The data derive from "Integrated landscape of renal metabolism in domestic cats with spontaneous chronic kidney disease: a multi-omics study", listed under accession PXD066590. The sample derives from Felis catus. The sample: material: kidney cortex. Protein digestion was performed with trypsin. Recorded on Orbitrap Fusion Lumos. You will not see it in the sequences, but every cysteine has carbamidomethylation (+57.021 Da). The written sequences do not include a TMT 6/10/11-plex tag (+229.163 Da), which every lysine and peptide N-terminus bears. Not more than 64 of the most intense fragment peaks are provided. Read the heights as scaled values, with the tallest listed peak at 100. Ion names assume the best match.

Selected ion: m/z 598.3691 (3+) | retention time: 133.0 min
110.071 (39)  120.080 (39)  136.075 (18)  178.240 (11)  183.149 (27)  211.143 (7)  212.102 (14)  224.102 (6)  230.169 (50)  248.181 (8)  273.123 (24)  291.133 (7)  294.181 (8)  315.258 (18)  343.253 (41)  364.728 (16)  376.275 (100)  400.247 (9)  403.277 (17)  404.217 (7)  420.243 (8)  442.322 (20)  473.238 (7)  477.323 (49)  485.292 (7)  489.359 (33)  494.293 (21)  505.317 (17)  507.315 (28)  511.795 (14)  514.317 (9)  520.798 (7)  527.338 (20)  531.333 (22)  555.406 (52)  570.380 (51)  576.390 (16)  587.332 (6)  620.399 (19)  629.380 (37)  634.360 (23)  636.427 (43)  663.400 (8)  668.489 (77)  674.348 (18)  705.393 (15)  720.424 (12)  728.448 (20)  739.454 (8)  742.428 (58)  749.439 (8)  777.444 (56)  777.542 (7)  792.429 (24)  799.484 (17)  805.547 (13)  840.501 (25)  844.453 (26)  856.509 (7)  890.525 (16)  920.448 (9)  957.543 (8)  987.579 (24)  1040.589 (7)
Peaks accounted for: 376.275 y1; 230.169 intact tag; 636.427 y3; 120.080 Imm-F; 629.380 b4; 489.359 y2; 728.448 b5; 799.484 b6; 856.509 b7; 1040.589 b9-H2O
Best hit: ALSQVAGTTVFLK 98%
Modified residues: only the fixed ones
Chemical formula: C77[13C]8H143N17[15N]2O22
Error: -0.5 ppm
Share of listed intensity explained: 24%
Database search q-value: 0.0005
Organism: Felis catus